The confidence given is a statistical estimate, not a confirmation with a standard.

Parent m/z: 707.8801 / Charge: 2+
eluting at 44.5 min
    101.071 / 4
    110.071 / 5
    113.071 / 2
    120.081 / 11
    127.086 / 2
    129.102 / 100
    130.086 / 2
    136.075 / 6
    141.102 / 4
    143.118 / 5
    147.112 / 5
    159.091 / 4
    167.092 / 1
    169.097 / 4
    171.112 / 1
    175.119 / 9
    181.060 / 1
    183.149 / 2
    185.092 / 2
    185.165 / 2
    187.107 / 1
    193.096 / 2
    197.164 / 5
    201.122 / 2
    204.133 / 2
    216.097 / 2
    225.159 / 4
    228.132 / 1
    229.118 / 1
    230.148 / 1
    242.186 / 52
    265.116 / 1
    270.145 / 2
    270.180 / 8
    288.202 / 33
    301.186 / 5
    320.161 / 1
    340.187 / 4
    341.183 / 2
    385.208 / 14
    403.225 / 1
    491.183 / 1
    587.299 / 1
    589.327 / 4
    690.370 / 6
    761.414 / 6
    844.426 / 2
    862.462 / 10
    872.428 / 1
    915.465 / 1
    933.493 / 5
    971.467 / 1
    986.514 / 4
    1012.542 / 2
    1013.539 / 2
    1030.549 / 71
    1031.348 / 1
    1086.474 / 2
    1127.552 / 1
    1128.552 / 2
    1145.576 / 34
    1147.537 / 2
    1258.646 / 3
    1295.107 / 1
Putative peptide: [+57.0215]-VIDPATATSVDLR, 85%
Formula: C60H103N17O22
Error: -0.5 ppm
Matched intensity: 79%
Cleavages seen: 11 of 12
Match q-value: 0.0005
Organism: Mus musculus
Neutral mass: 1413.746 Da
Order not shown by the fragments: S9-V10
What each peak is: {"a1": 129.102, "y10": 1030.549, "a2": 242.186, "y11": 1145.576, "y2": 288.202, "b3": 385.208, "y8": 862.462, "y1": 175.119, "b2": 270.180, "y7": 761.414, "y6": 690.370, "y9": 933.493, "internal-PA": 169.097, "internal-PA-28": 141.102, "y5": 589.327, "y12": 1258.646, "internal-PATA": 341.183, "y10-17": 1013.539, "b10": 1012.542, "y11-17": 1128.552, "internal-PAT": 270.145, "internal-ID-28": 201.122, "b11": 1127.552, "internal-SV": 187.107, "internal-ID": 229.118, "y3": 403.225}

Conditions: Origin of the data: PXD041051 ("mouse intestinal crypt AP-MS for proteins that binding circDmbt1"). organism=Mus musculus. Experimental condition: material: intestinal crypt protein extract; treatment: circDmbt1 RNA probe pull-down; extract: biotin RNA probe pull-down eluate. Digested with trypsin. Recorded with HCD fragmentation (instrument: Q Exactive).